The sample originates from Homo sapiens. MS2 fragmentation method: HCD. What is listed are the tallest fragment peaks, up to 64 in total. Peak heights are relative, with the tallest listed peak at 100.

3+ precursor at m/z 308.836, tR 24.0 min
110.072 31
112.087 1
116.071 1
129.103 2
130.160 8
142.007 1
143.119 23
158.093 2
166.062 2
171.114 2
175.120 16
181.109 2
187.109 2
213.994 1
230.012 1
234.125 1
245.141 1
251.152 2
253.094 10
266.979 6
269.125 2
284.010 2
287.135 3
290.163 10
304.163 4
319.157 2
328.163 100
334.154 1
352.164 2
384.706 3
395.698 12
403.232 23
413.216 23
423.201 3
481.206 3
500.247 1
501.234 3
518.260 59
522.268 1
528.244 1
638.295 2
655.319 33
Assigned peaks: y1 +R = 175.12, y2 +E = 304.16, y3 +V = 403.23, y4 +D = 518.26, y5 +H = 655.32, y5²⁺ = 328.16, y6²⁺ +I = 384.71, y7²⁺ +G = 413.22, b5 = 522.27, y1-NH3 = 158.09, y2-NH3 = 287.14, y4-H2O = 500.25, y4-NH3 = 501.23, y5-NH3 = 638.30, y5-H2O²⁺ = 319.16, a2 = 129.10, internal GI-CO = 143.12, internal GI = 171.11, internal IH = 251.15, internal HD = 253.09, internal HDV = 352.16, internal GIHD = 423.20, internal HDVE = 481.21, imm(H) = 110.07, imm(R-NH3) = 112.09
Best match: VGIHDVER (99%)
Molecular formula: C39H65N13O13 | Share of listed intensity explained: 87% | Bonds covered: 7 of 7 | Protein: Phosphatidylinositol 5-phosphate 4-kinase type-2 alpha (PIP4K2A, P48426) | Residues: 278-285 | Organism: Homo sapiens | Residues the ladder does not order: none